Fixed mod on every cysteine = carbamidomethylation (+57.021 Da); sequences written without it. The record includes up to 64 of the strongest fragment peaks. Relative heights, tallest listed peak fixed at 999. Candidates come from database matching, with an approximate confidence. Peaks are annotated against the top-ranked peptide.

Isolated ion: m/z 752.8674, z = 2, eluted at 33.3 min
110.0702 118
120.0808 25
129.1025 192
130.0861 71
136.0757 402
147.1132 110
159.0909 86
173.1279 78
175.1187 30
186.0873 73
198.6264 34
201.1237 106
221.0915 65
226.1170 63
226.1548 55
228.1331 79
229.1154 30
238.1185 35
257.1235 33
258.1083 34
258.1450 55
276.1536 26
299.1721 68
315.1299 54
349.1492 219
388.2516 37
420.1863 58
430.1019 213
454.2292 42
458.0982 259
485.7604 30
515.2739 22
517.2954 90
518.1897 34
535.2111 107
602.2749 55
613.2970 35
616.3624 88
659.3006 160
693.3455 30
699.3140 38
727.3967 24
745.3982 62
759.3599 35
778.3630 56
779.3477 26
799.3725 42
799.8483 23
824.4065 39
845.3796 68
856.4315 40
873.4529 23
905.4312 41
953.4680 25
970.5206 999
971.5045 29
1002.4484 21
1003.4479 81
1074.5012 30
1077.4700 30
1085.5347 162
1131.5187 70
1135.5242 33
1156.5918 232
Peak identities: y1 147.1132; y3 388.2516; y4 517.2954; y5 616.3624; y6 745.3982; y7 873.4529; y8 970.5206; y8^2 485.7604; y9 1085.5347; y10 1156.5918; b2 221.0915; b3 349.1492; b4 420.1863; b5 535.2111; y1-H2O 129.1025; y1-NH3 130.0861; y6-H2O 727.3967; y7-NH3 856.4315; b5-NH3 518.1897; internal GQ 186.0873; internal EV-CO 201.1237; internal PQ 226.1170; internal EV 229.1154; internal GQA 257.1235; internal QE 258.1083; internal QAD 315.1299; internal PQEV 454.2292; imm(Y) 136.0757
Candidate: YGQADPQEVEQLK [0.99]
Modifications: none
Elemental formula: C65H101N17O24
Error: -0.2 ppm
Share of listed intensity explained: 62%
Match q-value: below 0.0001
Protein: Nucleoprotein TPR/MLP1 domain-containing protein (SMACR_00642, A0A8S8ZY40)
Protein's organism: Sordaria macrospora
Observed mass: 1503.720 Da
Order not shown by the fragments: Y1-G2, Q11-L12

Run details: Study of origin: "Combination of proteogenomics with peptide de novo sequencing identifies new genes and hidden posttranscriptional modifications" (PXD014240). Biological source: Sordaria macrospora. Experimental condition: strain: R19027 (wild type); genotype: wild type; genome: PRJNA391581; material: mycelium; time: 7 days; medium: BMM liquid medium; method: trypsin digestion, pH 8. Cleaved with trypsin.